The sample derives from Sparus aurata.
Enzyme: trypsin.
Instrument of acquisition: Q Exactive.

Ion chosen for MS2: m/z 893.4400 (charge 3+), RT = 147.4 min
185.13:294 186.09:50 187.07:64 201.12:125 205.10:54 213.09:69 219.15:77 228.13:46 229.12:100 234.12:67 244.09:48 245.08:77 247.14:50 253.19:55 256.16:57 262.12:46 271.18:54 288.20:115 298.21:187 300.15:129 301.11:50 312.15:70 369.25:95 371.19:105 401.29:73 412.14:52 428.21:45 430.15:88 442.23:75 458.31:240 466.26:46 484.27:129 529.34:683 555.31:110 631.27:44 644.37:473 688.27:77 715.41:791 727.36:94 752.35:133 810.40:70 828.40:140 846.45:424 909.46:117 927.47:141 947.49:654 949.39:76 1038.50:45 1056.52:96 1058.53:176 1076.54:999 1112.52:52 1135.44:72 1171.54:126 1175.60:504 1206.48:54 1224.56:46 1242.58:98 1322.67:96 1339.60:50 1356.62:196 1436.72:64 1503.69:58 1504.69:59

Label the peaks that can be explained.
288.20: y2; 401.29: y3; 458.31: y4; 529.34: y5; 644.37: y6; 715.41: y7; 846.45: y8; 947.49: y9; 1076.54: y10; 1175.60: y11; 1322.67: y12; 1436.72: y13; 185.13: b2; 298.21: b3; 369.25: b4; 484.27: b5; 555.31: b6; 727.36: b8; 828.40: b9; 927.47: b10; 1056.52: b11; 1171.54: b12; 1242.58: b13; 1356.62: b14; 1503.69: b15; 271.18: y2-NH3; 1058.53: y10-H2O; 466.26: b5-H2O; 810.40: b9-H2O; 909.46: b10-H2O; 1038.50: b11-H2O; 1224.56: b13-H2O; 1339.60: b14-NH3; 186.09: int. AN; 187.07: int. AD; 201.12: int. TV; 219.15: int. FV-CO; 229.12: int. VE; 234.12: int. NF-CO; 244.09: int. DAG; 245.08: int. ED; 247.14: int. FV; 256.16: int. ALA; 262.12: int. NF; 300.15: int. LAD; 301.11: int. DAN; 371.19: int. ALAD; 430.15: int. EDAN; 1504.69: b15+i

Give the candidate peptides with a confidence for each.
#1 LALADAGDTVEDANFVETMADAGILR 0.99

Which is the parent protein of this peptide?
Leucine--tRNA ligase, cytoplasmic (LARS1, A0A671UWT6), residues 751 to 776.

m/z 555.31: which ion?
m/z 555.31 is assigned as b6, that is, the first 6 residues (LALADA), charge 1+.